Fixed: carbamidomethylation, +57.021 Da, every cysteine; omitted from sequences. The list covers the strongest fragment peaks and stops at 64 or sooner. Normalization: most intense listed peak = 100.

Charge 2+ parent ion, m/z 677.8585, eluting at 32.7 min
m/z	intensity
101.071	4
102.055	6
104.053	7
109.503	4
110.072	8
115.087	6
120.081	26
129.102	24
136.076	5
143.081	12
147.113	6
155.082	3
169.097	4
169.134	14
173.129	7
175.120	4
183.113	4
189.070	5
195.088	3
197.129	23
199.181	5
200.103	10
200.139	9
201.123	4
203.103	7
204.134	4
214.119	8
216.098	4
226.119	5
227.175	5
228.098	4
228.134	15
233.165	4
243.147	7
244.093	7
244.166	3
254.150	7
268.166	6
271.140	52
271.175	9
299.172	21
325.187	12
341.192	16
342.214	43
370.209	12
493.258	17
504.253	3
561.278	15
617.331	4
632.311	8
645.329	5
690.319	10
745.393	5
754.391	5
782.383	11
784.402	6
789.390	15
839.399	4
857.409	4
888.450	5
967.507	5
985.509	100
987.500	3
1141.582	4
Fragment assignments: y1 (147.11), y2 (204.13), y3 (341.19), y4 (504.25), y5 (561.28), y6 (690.32), y7 (789.39), y8 (888.45), y9 (985.51), y9^2+ (493.26), b2 (143.08), b3 (214.12), b4 (271.14), b5 (370.21), y1-H2O (129.10), y9-H2O (967.51), a2 (115.09), a4 (243.15), a5 (342.21), int(VP-CO) (169.13), int(HG) (195.09), int(VP) (197.13), int(AAG) (200.10), int(AGV) (228.13), int(GVP) (254.15), int(AAGV) (299.17), int(AGVP) (325.19), E immonium (102.06), H immonium (110.07), Y immonium (136.08)
Best match: AAAGVPVVEGYHGK (almost certain, 99%)
Mods: none; Molecular formula: C61H95N17O18; Calculated monoisotopic mass: 1353.7041 Da; Precursor mass error: -1.2 ppm; Matched intensity: 71%; Source protein: Methylcrotonoyl-CoA carboxylase subunit alpha, mitochondrial (Mccc1, Q99MR8); Species: Mus musculus; Specificity: one end was not made by the enzyme; Order not shown by the fragments: none

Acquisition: Biological source: Mus musculus. Experimental condition: strain: B16F10; material: cells; genotype: stable expression of TurboID-MFN2; extract: streptavidin pull-down of biotinylated proteins. Cleavage enzyme: trypsin. How were the spectra acquired? On Q Exactive, using HCD.